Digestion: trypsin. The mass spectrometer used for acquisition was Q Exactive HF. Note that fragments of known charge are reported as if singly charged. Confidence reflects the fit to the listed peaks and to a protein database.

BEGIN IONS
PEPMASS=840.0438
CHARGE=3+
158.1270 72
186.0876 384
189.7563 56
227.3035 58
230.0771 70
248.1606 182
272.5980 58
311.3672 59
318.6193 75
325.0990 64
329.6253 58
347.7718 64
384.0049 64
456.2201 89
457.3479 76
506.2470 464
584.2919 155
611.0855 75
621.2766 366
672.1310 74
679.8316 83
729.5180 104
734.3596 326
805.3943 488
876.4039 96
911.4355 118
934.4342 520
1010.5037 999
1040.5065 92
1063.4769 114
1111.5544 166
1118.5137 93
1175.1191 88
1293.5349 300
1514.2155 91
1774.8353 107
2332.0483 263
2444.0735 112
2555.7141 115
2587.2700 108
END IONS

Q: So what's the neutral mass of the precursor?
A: 2517.110 Da, where the mass equals 3 times (m/z − 1.00728).

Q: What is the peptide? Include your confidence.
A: ANGNARPETVTNDDEEALDEETK
Confidence: 99%

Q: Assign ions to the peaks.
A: 248.1606 (y2), 506.2470 (y4), 621.2766 (y5), 734.3596 (y6), 805.3943 (y7), 934.4342 (y8), 1063.4769 (y9), 1293.5349 (y11), 186.0876 (b2), 584.2919 (b6), 911.4355 (b9), 456.2201 (b9++), 1010.5037 (b10), 1111.5544 (b11), 230.0771 (internal ND)

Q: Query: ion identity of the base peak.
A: The signal at m/z 1010.5037 corresponds to b10, namely the first 10 residues (ANGNARPETV), charge 1+.

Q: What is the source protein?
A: RNA-binding protein 25 (Rbm25, B2RY56), residues 178 to 200.